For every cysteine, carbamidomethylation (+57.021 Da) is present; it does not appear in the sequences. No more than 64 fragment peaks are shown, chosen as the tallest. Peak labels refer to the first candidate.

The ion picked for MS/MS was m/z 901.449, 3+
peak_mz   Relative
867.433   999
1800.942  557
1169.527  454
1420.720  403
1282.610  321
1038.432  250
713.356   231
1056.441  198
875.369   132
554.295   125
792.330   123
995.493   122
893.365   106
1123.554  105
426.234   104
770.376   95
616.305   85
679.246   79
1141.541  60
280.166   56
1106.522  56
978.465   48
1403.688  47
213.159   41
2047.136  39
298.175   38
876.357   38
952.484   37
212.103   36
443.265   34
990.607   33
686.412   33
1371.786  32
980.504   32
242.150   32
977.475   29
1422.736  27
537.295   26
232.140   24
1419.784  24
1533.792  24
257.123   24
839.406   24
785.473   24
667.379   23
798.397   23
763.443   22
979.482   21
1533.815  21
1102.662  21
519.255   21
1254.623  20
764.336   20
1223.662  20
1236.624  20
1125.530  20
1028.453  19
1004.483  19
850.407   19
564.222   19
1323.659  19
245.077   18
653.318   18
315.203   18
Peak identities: 232.14 (y2 +GR), 519.26 (y5 +GTE), 616.31 (y6 +P), 713.36 (y7 +P), 770.38 (y8 +G), 867.43 (y9 +P), 995.49 (y10 +Q), 1123.55 (y11 +Q), 1236.62 (y12 +L), 1323.66 (y13 +S), 1420.72 (y14 +P), 1533.79 (y15 +L), 564.22 (b4), 679.25 (b5 +D), 792.33 (b6 +I), 893.37 (b7 +T), 1056.44 (b8 +Y), 1169.53 (b9 +L), 1282.61 (b10 +L), 850.41 (y9-NH3), 977.48 (y10-H2O), 978.47 (y10-NH3), 1106.52 (y11-NH3), 1403.69 (y14-NH3), 875.37 (b7-H2O), 1038.43 (b8-H2O), 764.34 (a6), 242.15 (internal LQ), 257.12 (internal QQ), 280.17 (internal LPS-H2O), 298.18 (internal LPS), 426.23 (internal PSLQ), 554.30 (internal PSLQQ)
Proposed sequence: [Formyl]-HPWDDITYLLPSLQQPGPPGTEGR (0.80)
Neutral mass: 2701.325 Da

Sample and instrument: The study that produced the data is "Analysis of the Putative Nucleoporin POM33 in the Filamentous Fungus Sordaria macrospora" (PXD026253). The sample comes from Sordaria macrospora. Recorded for this sample: material: mycelium; medium: biomalt maize medium (BMM), liquid; time: 3 days growth; extract: anti-TagRFP-T pulldown, in-gel tryptic digest. Cleavage enzyme: trypsin. Acquisition was done on Q Exactive HF. The peak lists were processed by MaxQuant, which moves fragments of known charge to their 1+ m/z.